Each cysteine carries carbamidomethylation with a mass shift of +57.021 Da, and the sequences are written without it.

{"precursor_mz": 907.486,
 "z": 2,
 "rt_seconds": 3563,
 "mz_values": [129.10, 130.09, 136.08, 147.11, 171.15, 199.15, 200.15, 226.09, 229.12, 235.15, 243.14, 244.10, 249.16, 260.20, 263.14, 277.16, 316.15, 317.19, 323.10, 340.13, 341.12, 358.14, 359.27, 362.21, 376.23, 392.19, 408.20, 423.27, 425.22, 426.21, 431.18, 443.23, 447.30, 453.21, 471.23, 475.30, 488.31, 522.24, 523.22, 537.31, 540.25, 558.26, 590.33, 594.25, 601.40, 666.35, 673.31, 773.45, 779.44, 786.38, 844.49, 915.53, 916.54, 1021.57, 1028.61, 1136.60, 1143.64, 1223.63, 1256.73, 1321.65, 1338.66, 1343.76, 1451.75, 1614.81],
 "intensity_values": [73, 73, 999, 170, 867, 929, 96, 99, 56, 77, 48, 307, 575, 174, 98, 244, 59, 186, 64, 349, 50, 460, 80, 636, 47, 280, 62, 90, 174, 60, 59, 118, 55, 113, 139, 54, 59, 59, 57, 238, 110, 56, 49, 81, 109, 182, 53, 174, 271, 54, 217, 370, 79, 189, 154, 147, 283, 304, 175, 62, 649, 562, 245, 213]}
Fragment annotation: y1-H2O = 129.10; y1-NH3 = 130.09; y1 = 147.11; b2-H2O = 226.09; b2 = 244.10; y2 = 260.20; int SLD = 316.15; b3-H2O = 340.13; b3 = 358.14; y3 = 359.27; a4 = 443.23; b4-H2O = 453.21; b4 = 471.23; y4 = 488.31; b5-H2O = 540.25; b5 = 558.26; y5 = 601.40; y7 = 773.45; y8 = 844.49; y9 = 915.53; y10 = 1028.61; y11 = 1143.64; y12 = 1256.73; y13 = 1343.76
First choice: ENNISLDIAAGDLEVLK
ID confidence: 0.90
Mods: none
Molecular formula: C78H132N20O29
Monoisotopic mass: 1812.9469 Da
Bonds covered: 14 of 16
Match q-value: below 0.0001
Order not fixed by the main ion series: E1-N2, G11-D12

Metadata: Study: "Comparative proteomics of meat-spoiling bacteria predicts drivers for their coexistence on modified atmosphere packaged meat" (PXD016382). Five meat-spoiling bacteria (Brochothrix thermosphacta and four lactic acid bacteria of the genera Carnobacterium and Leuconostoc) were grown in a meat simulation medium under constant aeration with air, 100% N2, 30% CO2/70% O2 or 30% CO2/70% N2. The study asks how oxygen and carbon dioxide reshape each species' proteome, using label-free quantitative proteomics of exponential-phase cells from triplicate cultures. Recorded for this sample: material: bacterial cells; medium: meat simulation medium; time: exponential growth phase. The digest was prepared with trypsin. MS/MS on Q Exactive HF-X, fragmentation by HCD.